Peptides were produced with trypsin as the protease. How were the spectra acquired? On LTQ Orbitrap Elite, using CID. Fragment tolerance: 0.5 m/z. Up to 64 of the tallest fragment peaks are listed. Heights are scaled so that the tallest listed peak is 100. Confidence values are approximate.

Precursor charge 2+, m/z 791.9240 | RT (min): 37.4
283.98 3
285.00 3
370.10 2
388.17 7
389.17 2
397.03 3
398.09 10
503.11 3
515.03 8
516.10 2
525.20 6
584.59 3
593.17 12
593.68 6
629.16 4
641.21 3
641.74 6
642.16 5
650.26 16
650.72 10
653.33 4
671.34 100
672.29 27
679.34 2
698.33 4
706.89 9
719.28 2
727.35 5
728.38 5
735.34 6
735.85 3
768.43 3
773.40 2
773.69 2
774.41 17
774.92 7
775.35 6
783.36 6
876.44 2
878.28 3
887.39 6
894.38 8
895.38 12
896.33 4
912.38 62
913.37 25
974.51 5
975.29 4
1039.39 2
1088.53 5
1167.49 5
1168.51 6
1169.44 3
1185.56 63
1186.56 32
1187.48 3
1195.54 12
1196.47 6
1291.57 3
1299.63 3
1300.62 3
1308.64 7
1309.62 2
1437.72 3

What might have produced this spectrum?
LGLNPNSTDPADLKK
Reliability: secure

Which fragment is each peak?
388.17 [y3] | 671.34 [y6] | 887.39 [y8] | 974.51 [y9] | 1088.53 [y10] | 1185.56 [y11] | 593.17 [y11++] | 1299.63 [y12] | 650.26 [y12++] | 706.89 [y13++] | 735.34 [y14++] | 398.09 [b4] | 912.38 [b9] | 1195.54 [b12] | 1308.64 [b13] | 653.33 [y6-H2O] | 768.43 [y7-H2O] | 1168.51 [y11-NH3] | 679.34 [b7-NH3] | 894.38 [b9-H2O] | 895.38 [b9-NH3] | 1291.57 [b13-NH3] | 389.17 [y3 iso1] | 672.29 [y6 iso1] | 896.33 [b9-NH3 iso1] | 913.37 [b9 iso1] | 1169.44 [y11-NH3 iso1] | 1186.56 [y11 iso1] | 1196.47 [b12 iso1] | 1309.62 [b13 iso1]

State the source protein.
Putrescine-binding periplasmic protein (A4U53_28995, A0A179BHP5, Rhizobium leguminosarum), residues 190 to 204 (not unique: other genes encoding it, 8).

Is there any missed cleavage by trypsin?
1: after K14.

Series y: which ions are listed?
y3, y6, y8, y9, y10, y11, y12, y13 and y14.

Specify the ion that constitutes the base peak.
The m/z 671.34 peak is y6, meaning the last 6 residues (PADLKK), charge 1+.